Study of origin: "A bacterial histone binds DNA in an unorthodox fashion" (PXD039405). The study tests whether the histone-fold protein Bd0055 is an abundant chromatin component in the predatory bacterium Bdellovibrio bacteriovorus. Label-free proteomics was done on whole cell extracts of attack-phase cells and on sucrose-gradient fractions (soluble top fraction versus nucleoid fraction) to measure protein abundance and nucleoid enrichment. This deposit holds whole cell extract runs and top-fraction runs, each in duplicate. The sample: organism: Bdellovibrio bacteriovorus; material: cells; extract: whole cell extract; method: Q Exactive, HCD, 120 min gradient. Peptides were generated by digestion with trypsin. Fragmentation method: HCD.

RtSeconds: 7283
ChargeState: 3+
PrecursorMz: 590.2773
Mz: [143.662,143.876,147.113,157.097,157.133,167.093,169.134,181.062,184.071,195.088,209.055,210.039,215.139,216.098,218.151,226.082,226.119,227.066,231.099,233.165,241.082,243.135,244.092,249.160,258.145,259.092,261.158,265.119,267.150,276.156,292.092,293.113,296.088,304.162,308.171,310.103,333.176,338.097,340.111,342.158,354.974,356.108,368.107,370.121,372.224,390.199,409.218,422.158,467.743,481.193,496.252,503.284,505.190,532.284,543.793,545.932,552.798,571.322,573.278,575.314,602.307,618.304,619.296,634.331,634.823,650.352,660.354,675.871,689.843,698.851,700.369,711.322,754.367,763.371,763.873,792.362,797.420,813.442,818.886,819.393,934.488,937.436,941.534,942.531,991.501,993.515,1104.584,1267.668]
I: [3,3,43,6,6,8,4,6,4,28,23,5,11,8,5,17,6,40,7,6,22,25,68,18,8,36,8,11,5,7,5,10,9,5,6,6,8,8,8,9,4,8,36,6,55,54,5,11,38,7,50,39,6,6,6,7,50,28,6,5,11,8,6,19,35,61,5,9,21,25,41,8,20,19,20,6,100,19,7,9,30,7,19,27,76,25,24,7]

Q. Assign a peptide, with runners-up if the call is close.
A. DQEEYLGHFFLGGEK
Confidence: 0.99

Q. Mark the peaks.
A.
y1	147.113
y3 2+	167.093
int. GH	195.088
a2	216.098
b2-H2O	226.082
b2-NH3	227.066
int. EE-CO	231.099
int. FL-CO	233.165
int. EE-H2O	241.082
b2	244.092
y2-H2O	258.145
int. EE	259.092
int. FL	261.158
int. EY-CO	265.119
y2	276.156
int. EY	293.113
int. LGH	308.171
y3	333.176
int. GHF	342.158
b3-NH3	356.108
y4	390.199
int. EEY	422.158
y8 2+	467.743
y9 2+	496.252
y5	503.284
y10-H2O 2+	543.793
y10 2+	552.798
y11 2+	634.331
y6	650.352
y12-H2O 2+	689.843
y12 2+	698.851
y13-H2O 2+	754.367
y13 2+	763.371
y13 2+ iso1	763.873
y7	797.420
y14-NH3 2+	818.886
y14-NH3 2+ iso1	819.393
y8	934.488
y9	991.501
y10	1104.584

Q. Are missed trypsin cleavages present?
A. There are none.

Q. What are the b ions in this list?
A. b2.